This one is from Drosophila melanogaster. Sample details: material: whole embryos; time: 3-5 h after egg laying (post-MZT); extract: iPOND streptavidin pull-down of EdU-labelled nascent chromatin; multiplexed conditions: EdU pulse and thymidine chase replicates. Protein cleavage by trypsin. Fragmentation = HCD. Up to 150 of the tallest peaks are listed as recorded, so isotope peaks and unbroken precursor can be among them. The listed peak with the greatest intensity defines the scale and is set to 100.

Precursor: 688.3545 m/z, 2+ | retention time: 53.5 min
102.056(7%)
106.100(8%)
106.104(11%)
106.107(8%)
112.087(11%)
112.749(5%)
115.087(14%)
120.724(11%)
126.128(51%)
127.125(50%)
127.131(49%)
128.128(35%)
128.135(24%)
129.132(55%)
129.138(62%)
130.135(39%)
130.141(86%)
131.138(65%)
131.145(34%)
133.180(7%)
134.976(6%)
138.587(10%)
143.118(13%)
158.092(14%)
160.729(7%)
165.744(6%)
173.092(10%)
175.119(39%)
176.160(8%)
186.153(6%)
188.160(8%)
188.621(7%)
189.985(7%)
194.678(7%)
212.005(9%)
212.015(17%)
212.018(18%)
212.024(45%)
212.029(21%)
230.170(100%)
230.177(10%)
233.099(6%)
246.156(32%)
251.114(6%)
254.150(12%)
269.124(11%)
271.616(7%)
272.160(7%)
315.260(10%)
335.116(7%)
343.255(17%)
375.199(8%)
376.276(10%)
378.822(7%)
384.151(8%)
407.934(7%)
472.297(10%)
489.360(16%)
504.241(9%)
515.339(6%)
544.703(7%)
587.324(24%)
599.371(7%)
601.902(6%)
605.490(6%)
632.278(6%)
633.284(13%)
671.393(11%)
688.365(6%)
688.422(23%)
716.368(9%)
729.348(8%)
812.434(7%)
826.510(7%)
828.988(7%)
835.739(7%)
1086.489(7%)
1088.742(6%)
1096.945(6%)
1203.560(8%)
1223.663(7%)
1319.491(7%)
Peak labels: 175.119 y1, 246.156 y2, 375.199 y3, 504.241 y4, 343.255 b1, 472.297 b2, 587.324 b3, 716.368 b4, 158.092 y1-NH3, 315.260 a1, 102.056 E immonium, 112.087 R-NH3 immonium, 230.170 whole tag, 126.128 reporter, 127.125 reporter, 127.131 reporter, 128.128 reporter, 128.135 reporter, 129.132 reporter, 129.138 reporter, 130.135 reporter, 130.141 reporter, 131.138 reporter, 131.145 reporter
Likeliest peptide: [+229.1629]-LEDEREEAR, probability 0.99
PTMs: a TMT 6/10/11-plex tag on the N-terminus
Molecular formula: C53[13C]4H95N16[15N]O22
Calculated monoisotopic mass: 1374.6942 Da
Precursor error: +0.2 ppm
Share of listed intensity explained: 60%
Bond coverage: 8 of 8
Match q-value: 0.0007
Stretches of unproven order: none